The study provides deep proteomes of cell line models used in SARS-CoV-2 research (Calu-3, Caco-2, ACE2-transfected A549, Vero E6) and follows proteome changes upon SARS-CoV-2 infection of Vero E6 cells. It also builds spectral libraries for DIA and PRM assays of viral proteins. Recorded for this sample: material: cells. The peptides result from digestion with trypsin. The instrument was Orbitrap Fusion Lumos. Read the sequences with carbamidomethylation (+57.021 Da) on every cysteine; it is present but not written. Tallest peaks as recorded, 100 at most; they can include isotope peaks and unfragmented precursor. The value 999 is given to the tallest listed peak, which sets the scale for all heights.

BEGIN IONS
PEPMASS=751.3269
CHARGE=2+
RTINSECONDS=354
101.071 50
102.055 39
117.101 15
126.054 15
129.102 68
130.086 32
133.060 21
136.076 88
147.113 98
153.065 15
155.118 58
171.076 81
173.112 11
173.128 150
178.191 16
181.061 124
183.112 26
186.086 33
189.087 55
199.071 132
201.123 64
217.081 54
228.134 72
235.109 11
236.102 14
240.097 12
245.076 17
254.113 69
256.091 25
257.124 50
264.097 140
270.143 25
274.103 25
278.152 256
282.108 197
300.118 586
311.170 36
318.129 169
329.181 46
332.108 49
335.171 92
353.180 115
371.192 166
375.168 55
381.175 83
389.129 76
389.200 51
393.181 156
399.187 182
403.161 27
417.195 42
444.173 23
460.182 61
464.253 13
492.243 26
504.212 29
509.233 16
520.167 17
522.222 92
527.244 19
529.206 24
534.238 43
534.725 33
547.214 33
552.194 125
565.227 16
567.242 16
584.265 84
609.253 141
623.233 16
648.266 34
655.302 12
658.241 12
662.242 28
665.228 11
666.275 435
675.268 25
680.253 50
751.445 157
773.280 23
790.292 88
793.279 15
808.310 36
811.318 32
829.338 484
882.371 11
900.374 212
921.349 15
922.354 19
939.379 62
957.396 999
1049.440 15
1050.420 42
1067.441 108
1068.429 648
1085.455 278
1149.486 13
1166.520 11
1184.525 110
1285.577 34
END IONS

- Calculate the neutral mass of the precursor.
  M = (m/z − 1.00728) × 2 = 1500.639 Da.

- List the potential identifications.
  ESTVQGAYGSEDMK
P(correct): 0.99

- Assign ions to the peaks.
  147.11 = y1; 278.15 = y2; 393.18 = y3; 522.22 = y4; 609.25 = y5; 666.28 = y6; 829.34 = y7; 900.37 = y8; 957.40 = y9; 1085.46 = y10; 1184.53 = y11; 1285.58 = y12; 217.08 = b2; 318.13 = b3; 417.20 = b4; 129.10 = y1-H2O; 130.09 = y1-NH3; 375.17 = y3-H2O; 504.21 = y4-H2O; 648.27 = y6-H2O; 882.37 = y8-H2O; 939.38 = y9-H2O; 1067.44 = y10-H2O; 1068.43 = y10-NH3; 1166.52 = y11-H2O; 199.07 = b2-H2O; 300.12 = b3-H2O; 399.19 = b4-H2O; 527.24 = b5-H2O; 584.27 = b6-H2O; 655.30 = b7-H2O; 102.06 = a1; 189.09 = a2; 389.20 = a4; 173.13 = int. TV-CO; 183.11 = int. TV-H2O; 186.09 = int. QG; 201.12 = int. TV; 228.13 = int. VQ; 235.11 = int. AY; 245.08 = int. ED; 256.09 = int. GSE-H2O; 257.12 = int. QGA; 274.10 = int. GSE; 311.17 = int. TVQ-H2O; 329.18 = int. TVQ; 332.11 = int. SED; 389.13 = int. GSED; 101.07 = immonium Q; 136.08 = immonium Y

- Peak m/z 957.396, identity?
  Ion: y9. m/z: 957.396. Corresponds to the last 9 residues (GAYGSEDMK), charge 1+.

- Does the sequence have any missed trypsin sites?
  No, none.

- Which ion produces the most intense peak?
  m/z 957.396 is y9: the last 9 residues (GAYGSEDMK), charge 1+.

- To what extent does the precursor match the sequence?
  The error is -0.7 ppm, given a calculated m/z of 751.3274.